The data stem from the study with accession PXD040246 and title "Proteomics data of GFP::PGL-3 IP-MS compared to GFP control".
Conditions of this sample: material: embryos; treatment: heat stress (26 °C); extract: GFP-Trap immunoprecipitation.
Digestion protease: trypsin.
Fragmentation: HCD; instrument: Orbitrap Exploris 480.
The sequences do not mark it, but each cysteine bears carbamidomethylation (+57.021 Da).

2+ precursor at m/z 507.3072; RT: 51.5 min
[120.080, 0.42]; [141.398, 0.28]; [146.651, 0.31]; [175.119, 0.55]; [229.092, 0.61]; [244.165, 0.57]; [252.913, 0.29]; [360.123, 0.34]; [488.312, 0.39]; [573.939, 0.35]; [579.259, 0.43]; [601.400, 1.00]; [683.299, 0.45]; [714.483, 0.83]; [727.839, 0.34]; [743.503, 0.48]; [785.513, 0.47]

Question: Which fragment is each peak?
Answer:
175.119	y1
488.312	y4
601.400	y5
714.483	y6
785.513	y7
229.092	b2

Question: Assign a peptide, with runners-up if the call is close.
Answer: NNAILSLLR
Assignment confidence: 99%
Alternatives: none

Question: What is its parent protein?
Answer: 4'-phosphopantetheine phosphatase (pnk-4, Q18580), residues 270 to 278.

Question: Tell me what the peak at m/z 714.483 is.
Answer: Identity of m/z 714.483: y6 - the last 6 residues (ILSLLR), charge 1+.

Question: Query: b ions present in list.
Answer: b2.

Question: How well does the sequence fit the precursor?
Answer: Error -3.0 ppm vs. calculated m/z 507.3087.